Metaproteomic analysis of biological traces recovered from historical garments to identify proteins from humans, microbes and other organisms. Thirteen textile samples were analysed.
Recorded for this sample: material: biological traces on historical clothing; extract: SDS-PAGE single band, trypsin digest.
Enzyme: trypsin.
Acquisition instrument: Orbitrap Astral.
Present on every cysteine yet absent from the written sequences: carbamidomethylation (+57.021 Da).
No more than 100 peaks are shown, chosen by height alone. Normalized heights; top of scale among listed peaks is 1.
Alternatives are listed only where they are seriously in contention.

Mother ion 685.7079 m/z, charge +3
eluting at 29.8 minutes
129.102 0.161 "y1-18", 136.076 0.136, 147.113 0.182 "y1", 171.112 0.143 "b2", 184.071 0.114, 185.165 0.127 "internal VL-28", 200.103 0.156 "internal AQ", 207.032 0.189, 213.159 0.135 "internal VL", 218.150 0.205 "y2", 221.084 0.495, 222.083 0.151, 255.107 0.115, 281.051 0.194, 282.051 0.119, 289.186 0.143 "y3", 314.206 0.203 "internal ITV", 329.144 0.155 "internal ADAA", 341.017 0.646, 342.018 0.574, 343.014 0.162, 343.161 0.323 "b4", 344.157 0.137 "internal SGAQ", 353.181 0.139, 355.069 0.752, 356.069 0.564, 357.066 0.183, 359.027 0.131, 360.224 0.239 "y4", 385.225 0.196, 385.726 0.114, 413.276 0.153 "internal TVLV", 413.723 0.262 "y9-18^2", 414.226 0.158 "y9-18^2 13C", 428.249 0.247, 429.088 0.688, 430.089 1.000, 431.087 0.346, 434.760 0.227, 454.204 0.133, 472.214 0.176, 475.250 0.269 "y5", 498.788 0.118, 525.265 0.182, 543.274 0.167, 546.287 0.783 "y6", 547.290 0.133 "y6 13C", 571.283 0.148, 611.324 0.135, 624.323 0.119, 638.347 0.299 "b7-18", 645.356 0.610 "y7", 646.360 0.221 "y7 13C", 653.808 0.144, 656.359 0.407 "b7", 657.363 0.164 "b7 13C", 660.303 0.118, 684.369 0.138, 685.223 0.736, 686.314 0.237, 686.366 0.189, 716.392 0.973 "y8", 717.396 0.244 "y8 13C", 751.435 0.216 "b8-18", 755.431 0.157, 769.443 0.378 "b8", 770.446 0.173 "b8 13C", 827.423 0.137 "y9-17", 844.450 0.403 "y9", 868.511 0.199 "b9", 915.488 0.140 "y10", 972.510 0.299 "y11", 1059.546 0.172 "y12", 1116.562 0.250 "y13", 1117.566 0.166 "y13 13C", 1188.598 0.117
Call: IGGDITVLVAGSGAQAVADAAAK
Confidence: 0.99
Molecular formula: C88H151N25O31; Calculated monoisotopic mass: 2054.1008 Da; Intensity explained: 48%; Observed mass: 2054.102 Da